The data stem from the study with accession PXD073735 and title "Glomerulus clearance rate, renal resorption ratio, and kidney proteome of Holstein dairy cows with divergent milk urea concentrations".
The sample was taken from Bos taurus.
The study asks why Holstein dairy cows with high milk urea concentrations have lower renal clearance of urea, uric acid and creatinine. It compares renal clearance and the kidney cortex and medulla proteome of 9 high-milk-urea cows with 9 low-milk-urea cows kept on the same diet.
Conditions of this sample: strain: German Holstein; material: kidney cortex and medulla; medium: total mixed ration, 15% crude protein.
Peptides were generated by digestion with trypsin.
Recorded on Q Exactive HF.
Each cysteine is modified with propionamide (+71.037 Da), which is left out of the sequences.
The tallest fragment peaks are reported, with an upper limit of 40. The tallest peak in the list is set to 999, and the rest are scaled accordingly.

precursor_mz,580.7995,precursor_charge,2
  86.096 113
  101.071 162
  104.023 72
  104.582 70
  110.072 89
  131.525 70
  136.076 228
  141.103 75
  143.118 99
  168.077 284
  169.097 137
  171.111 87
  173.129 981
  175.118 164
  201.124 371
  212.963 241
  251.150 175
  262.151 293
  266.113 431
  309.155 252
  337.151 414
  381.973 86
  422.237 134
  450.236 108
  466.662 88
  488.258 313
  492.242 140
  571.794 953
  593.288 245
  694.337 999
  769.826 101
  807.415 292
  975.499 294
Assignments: 175.118 y1+ +R, 262.151 y2+ +S, 492.242 y4+ +TE, 593.288 y5+ +T, 694.337 y6+ +T, 807.415 y7+ +L, 975.499 y9+ +PA, 488.258 y9++, 168.077 b2-H2O+, 266.113 b3-NH3+, 337.151 b4-NH3+, 450.236 b5-NH3+, 101.071 a1+, 571.794 precursor-H2O++, 141.103 int. PA-CO, 169.097 int. PA, 86.096 immonium L/I
Candidate sequences: {"QGPALTTTESR": "firm"}
Calculated monoisotopic mass: 1159.5833 Da
Mass error: +1.0 ppm
Explained intensity: 63%
Neutral mass: 1159.584 Da